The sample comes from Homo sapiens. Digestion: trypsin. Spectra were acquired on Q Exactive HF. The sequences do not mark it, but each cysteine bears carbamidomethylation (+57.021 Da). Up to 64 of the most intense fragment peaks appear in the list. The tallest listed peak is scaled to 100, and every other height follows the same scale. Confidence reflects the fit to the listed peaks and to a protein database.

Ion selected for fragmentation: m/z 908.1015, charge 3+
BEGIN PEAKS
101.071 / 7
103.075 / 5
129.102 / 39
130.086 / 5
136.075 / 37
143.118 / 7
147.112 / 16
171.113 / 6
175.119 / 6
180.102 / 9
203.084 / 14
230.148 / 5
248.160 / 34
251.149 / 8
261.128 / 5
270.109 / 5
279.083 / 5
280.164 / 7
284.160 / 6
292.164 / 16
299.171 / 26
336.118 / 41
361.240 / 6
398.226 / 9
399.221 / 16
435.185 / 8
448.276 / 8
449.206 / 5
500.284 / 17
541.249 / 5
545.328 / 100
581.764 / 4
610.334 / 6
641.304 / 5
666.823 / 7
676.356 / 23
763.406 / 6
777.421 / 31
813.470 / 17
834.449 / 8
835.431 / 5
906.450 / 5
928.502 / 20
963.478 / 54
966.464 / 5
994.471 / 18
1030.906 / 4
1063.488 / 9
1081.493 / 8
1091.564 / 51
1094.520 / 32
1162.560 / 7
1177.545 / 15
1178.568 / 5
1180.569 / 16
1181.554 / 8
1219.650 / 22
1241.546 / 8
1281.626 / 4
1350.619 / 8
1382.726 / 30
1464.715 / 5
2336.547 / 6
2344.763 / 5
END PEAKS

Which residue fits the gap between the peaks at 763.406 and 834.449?
Measured gap 71.043 versus residue mass 71.037: a match to alanine (A).

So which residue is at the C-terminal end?
Lysine [K].

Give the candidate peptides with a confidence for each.
1. GLQVVEHACSVTSLM[+15.9949]MGETMPSITK 0.98

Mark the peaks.
m/z 101.071: imm Q
m/z 129.102: y1-H2O
m/z 130.086: y1-NH3
m/z 143.118: a2
m/z 147.112: y1
m/z 171.113: b2
m/z 230.148: y2-H2O
m/z 248.160: y2
m/z 261.128: int LM[+15.9949]
m/z 279.083: int M[+15.9949]M
m/z 299.171: b3
m/z 361.240: y3
m/z 399.221: int PSIT
m/z 448.276: y4
m/z 449.206: int TSLM[+15.9949]
m/z 541.249: b10²⁺
m/z 545.328: y5
m/z 763.406: b7
m/z 777.421: y7
m/z 834.449: b8
m/z 906.450: y8
m/z 963.478: y9
m/z 994.471: b9
m/z 1063.488: b10-H2O
m/z 1081.493: b10
m/z 1094.520: y10
m/z 1162.560: b11-H2O
m/z 1180.569: b11
m/z 1181.554: b22²⁺
m/z 1241.546: y11
m/z 1281.626: b12
m/z 1464.715: b14-NH3

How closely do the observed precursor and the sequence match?
That is an error of -0.7 ppm, since the calculated m/z is 908.1021.

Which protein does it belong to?
Methylmalonate-semialdehyde/malonate-semialdehyde dehydrogenase [acylating], mitochondrial (ALDH6A1, Q02252), residues 141 to 165.